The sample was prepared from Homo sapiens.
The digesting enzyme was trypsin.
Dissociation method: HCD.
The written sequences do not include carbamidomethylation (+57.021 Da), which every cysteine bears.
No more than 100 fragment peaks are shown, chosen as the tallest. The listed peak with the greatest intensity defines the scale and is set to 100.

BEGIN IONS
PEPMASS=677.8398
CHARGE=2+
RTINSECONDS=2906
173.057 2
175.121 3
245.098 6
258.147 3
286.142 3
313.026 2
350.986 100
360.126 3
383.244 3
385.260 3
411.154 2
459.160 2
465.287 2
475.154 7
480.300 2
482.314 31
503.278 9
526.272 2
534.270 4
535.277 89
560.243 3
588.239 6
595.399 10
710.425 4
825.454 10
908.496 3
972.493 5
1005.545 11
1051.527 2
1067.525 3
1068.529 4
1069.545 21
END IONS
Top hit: DGIPM[Oxidation]DDIPPLR (prob. 99%)
Mods: oxidation on M5 | Monoisotopic mass: 1353.6599 Da | Error: +3.8 ppm | Intensity explained: 66% | Protein match: Mucin-15 (MUC15, Q8N387) | Organism: Homo sapiens | Neutral mass: 1353.665 Da | Residues the ladder does not order: D1-G2, P10-L11
Fragment assignments: 173.057 (b2); 175.121 (y1); 245.098 (int. PM[Oxidation]); 258.147 (a3); 286.142 (b3); 360.126 (int. PM[Oxidation]D); 385.260 (y3); 465.287 (y4-NH3); 475.154 (int. PM[Oxidation]DD); 482.314 (y4); 503.278 (y9-CH4SO^2); 526.272 (y9-H2O^2); 535.277 (y9^2); 588.239 (int. PM[Oxidation]DDI); 595.399 (y5); 710.425 (y6); 825.454 (y7); 908.496 (y8-CH4SO); 972.493 (y8); 1005.545 (y9-CH4SO); 1051.527 (y9-H2O); 1069.545 (y9)